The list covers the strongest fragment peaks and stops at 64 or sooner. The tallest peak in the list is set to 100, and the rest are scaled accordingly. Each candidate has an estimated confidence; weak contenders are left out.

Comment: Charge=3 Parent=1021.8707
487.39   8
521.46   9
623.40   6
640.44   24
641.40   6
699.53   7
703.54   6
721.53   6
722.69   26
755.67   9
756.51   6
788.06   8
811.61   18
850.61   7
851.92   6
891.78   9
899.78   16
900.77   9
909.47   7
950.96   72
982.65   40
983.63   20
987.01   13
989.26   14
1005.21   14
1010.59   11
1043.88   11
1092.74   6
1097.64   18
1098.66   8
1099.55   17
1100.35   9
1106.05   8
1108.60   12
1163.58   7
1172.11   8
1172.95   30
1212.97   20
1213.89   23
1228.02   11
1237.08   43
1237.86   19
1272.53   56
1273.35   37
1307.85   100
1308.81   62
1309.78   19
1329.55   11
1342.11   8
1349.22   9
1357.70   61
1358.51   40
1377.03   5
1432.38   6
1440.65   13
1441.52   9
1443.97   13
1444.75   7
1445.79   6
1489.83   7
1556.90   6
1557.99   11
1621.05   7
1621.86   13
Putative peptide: VDK[Label:13C(6)15N(2)]GLAEEQNGVQLMK[Label:13C(6)15N(2)]PIDNLDNLLDR[Label:13C(6)15N(4)], confident
Calculated mass: 3062.5917 Da; Cleavages seen: 14 of 26; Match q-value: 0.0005; Protein's organism: Staphylococcus aureus; Precursor neutral mass: 3062.590 Da; Residues whose order the peaks leave open: K3-L5, E8-Q9, G11-L14, P17-I18, N20-D22, N23-D26
Fragment matches:
ion	m/z
y5	640.44
y8	982.65
y9	1097.64
y11	1307.85
y12	1443.97
y12²⁺	722.69
y13²⁺	788.06
y17²⁺	987.01
y18²⁺	1043.88
y20²⁺	1172.11
y21²⁺	1237.08
y22²⁺	1272.53
y25³⁺	950.96
y26³⁺	989.26
b5	521.46
b7	721.53
b10	1092.74
b14	1489.83
b15	1621.05
b22²⁺	1212.97
b26²⁺	1440.65
y5-NH3	623.40
y13-H2O	1556.90
b7-H2O	703.54
y5 isotope	641.40
y8 isotope	983.63
y11 isotope	1308.81

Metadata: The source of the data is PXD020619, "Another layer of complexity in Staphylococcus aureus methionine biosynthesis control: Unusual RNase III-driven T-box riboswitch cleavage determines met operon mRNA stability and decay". The sample was sourced from Staphylococcus aureus subsp. aureus str. Newman. Sample details: strain: Newman; material: cells; medium: chemically defined medium without methionine; treatment: methionine addition after methionine deprivation; dose: 10 mM methionine. Proteins were cut into peptides with trypsin. MS2 resolution: low (0.5 m/z tolerance).